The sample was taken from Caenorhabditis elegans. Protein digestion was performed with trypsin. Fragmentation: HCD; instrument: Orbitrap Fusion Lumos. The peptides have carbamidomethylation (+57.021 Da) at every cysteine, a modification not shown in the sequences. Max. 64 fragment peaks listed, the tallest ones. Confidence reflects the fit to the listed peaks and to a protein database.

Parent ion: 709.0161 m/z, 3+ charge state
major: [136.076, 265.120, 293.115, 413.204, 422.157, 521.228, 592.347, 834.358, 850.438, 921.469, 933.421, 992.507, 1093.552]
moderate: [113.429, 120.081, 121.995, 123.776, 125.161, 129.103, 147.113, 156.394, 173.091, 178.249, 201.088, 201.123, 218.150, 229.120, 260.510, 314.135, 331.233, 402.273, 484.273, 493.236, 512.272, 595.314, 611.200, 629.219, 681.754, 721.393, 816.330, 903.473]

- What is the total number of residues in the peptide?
  19 amino acid residues.

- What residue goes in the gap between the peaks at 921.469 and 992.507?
  Between the peaks lies a gap of 71.038, matching alanine (A), for which the residue mass is 71.037.

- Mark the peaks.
  129.10 is y1-H2O+ | 136.08 is imm Y | 147.11 is y1+ | 173.09 is internal TA | 201.09 is internal AE | 201.12 is y2-NH3+ | 218.15 is y2+ | 229.12 is internal EV | 265.12 is a2+ | 293.12 is b2+ | 314.14 is internal PSE | 331.23 is y3+ | 402.27 is y4+ | 413.20 is internal EVPS | 422.16 is b3+ | 512.27 is internal PSEVV | 521.23 is b4+ | 592.35 is y5+ | 721.39 is y6+ | 816.33 is b7-H2O+ | 834.36 is b7+ | 850.44 is y7+ | 903.47 is y8-H2O+ | 921.47 is y8+ | 933.42 is b8+ | 992.51 is y9+ | 1093.55 is y10+

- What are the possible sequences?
  1. YEEVPSEVVTAAEEW[Trp->Kynurenin]AIAK (confidence 90%)

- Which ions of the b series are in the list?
  b2, b3, b4, b7 and b8.

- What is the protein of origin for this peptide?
  Proteasome subunit alpha type-3 (pas-7, Q09583), residues 224 to 242.

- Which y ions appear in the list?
  y1, y2, y3, y4, y5, y6, y7, y8, y9 and y10.